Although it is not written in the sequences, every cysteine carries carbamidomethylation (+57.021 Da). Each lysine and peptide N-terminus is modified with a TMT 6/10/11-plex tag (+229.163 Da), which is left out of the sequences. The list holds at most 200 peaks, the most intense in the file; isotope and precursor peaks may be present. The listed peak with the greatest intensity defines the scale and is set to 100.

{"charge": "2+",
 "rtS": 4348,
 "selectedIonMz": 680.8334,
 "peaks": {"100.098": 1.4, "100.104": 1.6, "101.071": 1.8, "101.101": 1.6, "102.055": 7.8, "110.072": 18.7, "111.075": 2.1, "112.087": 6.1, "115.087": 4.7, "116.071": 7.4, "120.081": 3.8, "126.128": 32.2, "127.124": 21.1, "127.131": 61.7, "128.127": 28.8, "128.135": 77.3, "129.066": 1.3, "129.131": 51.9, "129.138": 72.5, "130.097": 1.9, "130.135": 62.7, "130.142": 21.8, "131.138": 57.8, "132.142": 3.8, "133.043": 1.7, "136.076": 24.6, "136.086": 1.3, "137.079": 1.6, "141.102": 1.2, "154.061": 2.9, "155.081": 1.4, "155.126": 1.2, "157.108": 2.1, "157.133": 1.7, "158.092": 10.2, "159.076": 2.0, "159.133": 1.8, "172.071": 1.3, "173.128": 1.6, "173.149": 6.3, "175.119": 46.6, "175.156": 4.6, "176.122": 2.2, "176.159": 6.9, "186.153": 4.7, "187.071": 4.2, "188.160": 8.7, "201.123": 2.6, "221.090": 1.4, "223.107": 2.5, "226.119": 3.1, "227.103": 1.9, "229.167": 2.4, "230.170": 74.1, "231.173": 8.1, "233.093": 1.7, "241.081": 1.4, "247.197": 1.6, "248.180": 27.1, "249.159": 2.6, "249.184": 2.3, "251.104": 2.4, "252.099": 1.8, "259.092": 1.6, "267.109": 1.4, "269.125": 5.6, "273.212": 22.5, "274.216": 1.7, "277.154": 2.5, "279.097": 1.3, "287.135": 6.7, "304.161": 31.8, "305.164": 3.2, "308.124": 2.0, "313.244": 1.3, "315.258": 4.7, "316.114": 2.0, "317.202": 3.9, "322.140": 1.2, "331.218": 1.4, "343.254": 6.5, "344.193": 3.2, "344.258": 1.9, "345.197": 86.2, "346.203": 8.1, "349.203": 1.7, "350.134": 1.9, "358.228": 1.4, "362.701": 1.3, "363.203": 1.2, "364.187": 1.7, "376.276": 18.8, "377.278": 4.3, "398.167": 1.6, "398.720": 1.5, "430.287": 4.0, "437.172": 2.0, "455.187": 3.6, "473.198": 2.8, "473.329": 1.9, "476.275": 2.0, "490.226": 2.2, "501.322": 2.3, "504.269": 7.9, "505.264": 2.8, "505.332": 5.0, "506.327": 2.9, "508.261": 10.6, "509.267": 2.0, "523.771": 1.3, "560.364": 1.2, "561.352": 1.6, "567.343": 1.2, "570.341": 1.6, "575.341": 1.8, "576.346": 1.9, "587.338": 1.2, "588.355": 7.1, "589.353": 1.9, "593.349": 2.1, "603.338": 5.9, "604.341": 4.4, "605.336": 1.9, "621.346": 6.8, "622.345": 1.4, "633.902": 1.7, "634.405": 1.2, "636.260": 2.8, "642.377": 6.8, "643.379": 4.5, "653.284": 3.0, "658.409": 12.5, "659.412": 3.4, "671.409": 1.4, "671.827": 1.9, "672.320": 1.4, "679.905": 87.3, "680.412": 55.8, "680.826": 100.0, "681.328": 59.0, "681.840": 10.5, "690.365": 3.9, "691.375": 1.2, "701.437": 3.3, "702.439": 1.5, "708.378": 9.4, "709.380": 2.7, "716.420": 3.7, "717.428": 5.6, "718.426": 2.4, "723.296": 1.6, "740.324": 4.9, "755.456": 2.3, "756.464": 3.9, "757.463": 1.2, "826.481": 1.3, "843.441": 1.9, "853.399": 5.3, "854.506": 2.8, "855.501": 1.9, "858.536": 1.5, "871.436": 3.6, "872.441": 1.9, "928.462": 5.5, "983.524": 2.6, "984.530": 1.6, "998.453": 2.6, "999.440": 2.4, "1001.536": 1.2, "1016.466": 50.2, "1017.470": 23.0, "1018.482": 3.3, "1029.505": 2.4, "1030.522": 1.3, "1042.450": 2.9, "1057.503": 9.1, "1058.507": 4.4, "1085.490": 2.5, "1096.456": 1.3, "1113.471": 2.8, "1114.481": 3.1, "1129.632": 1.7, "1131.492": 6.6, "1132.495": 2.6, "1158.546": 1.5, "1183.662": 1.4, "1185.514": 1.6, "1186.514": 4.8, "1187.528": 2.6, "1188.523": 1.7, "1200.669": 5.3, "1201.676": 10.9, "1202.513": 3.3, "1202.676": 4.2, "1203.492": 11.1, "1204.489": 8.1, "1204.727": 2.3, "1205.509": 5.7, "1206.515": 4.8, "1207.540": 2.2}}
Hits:
* N[Deamidated]YLSYGEER - 99%
Calculated monoisotopic mass: 1359.6510 Da; Explained intensity: 58%; Measured neutral mass: 1359.652 Da; Residues the ladder does not order: none
Explained peaks: 102.055 [immonium E], 112.087 [immonium R-NH3], 126.128 [tag reporter], 127.124 [tag reporter], 127.131 [tag reporter], 128.127 [tag reporter], 128.135 [tag reporter], 129.131 [tag reporter], 129.138 [tag reporter], 130.135 [tag reporter], 130.142 [tag reporter], 131.138 [tag reporter], 132.142 [tag reporter 13C], 136.076 [immonium Y], 137.079 [immonium Y 13C], 157.108 [y(1)-H2O], 158.092 [y(1)-NH3], 159.076 [int(GE-CO)], 173.128 [int(LS-CO)], 175.119 [y(1)], 176.122 [y(1) 13C], 187.071 [int(GE)], 201.123 [int(LS)], 221.090 [int(YG)], 223.107 [int(SY-CO)], 230.170 [intact tag], 231.173 [intact tag 13C], 233.093 [int(SY-H2O)], 241.081 [int(EE-H2O)], 249.159 [int(YL-CO)], 251.104 [int(SY)], 259.092 [int(EE)], 277.154 [int(YL)], 287.135 [y(2)-NH3], 304.161 [y(2)], 305.164 [y(2) 13C], 308.124 [int(SYG)], 316.114 [int(GEE)], 317.202 [a(1)], 345.197 [b(1)], 346.203 [b(1) 13C], 350.134 [int(YGE)], 364.187 [int(YLS)], 473.198 [y(4)-NH3], 490.226 [y(4)], 508.261 [b(2)], 509.267 [b(2) 13C], 593.349 [a(3)], 603.338 [b(3)-H2O], 604.341 [b(3)-H2O 13C], 621.346 [b(3)], 622.345 [b(3) 13C], 636.260 [y(5)-NH3], 653.284 [y(5)], 671.827 [parent-H2O++], 672.320 [parent-NH3++], 690.365 [b(4)-H2O], 708.378 [b(4)], 709.380 [b(4) 13C], 723.296 [y(6)-NH3], 740.324 [y(6)], 843.441 [a(5)], 853.399 [y(7)], 871.436 [b(5)], 872.441 [b(5) 13C], 928.462 [b(6)], 998.453 [y(8)-H2O], 999.440 [y(8)-NH3], 1016.466 [y(8)], 1017.470 [y(8) 13C], 1018.482 [y(8) 13C2], 1029.505 [a(7)], 1057.503 [b(7)], 1058.507 [b(7) 13C]

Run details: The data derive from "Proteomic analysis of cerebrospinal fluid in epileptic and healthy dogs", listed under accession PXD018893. The sample is from Canis lupus familiaris. Sample details: material: cerebrospinal fluid. Protein cleavage by trypsin. The data come from Q Exactive Plus.